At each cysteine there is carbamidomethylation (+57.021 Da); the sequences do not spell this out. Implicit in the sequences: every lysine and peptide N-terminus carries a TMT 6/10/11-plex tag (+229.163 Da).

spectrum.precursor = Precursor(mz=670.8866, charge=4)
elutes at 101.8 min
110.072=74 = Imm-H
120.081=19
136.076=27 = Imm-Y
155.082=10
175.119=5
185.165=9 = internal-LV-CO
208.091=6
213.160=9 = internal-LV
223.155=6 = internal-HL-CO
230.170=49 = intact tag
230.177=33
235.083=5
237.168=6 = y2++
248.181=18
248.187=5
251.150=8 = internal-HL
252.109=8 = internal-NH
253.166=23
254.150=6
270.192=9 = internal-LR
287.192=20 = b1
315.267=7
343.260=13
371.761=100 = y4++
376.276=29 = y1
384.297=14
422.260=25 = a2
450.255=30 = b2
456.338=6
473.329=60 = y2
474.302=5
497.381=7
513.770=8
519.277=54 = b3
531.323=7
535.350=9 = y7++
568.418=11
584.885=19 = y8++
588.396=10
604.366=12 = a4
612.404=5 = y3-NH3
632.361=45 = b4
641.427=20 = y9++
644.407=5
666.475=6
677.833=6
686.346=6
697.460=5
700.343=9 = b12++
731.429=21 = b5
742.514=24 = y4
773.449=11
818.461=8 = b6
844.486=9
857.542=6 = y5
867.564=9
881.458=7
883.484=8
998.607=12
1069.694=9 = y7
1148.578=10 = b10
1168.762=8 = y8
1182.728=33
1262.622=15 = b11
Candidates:
1) GYS[Dehydrated]LVSGGTDNHLVLVDLRPK (probable)
Chemical formula: C115[13C]8H200N30[15N]2O34; Calculated monoisotopic mass: 2679.5114 Da; Precursor error: +2.2 ppm; Cleavages seen: 15 of 20; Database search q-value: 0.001; Protein: Serine hydroxymethyltransferase, mitochondrial (SHMT2, P34897); Position in protein: 369-389; Taxon: Homo sapiens; Residues whose order the peaks leave open: G7-D10, L15-V16, L18-R19

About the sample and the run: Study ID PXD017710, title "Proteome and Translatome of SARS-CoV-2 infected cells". Sample source (organism): Homo sapiens. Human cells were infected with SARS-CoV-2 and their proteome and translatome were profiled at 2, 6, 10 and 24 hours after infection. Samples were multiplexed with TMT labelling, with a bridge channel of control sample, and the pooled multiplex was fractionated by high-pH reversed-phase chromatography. Experimental condition: run type: fraction series; material: cells; fraction: 8. Protein digestion was performed with trypsin. The fragmentation method was HCD, and the measurements were made on Q Exactive HF.